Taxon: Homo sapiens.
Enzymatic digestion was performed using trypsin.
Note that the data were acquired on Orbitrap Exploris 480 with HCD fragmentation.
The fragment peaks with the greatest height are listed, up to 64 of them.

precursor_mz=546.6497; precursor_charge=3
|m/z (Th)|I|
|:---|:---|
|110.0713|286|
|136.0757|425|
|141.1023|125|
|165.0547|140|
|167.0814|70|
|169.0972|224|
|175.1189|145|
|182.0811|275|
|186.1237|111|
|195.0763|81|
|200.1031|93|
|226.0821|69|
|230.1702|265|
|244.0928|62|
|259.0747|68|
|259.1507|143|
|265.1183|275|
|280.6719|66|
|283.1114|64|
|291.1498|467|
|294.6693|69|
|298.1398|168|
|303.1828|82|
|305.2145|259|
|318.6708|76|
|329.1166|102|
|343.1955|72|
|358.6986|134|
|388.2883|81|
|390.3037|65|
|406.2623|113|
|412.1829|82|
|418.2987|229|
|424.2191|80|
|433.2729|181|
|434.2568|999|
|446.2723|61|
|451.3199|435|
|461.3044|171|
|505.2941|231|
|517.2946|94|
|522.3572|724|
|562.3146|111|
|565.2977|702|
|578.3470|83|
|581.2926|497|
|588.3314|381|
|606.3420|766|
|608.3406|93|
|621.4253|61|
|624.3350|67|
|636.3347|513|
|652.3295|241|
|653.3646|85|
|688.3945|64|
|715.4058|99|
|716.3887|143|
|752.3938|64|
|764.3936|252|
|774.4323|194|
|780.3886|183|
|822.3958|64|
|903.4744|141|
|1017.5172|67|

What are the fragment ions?
y(1) (451.3199); y(2) (522.3572); y(3) (621.4253); b(1) (434.2568); b(2) (505.2941); b(3) (606.3420); b(5) (774.4323); b(6) (903.4744); b(7) (1017.5172); b(3)-18 (588.3314); a(1) (406.2623); a(3) (578.3470); int PAE (298.1398); int PAEN (412.1829); cleaved tag (305.2145)

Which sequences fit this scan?
[TMTpro]-EATPAENVAK[TMTpro] (near certain, 99%)

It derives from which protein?
FAST kinase domain-containing protein 5, mitochondrial (FASTKD5, Q7L8L6), residues 606 to 615.

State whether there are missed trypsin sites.
No missed sites.

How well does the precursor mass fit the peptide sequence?
The mass error is -0.5 ppm, as the calculated m/z is 546.6500.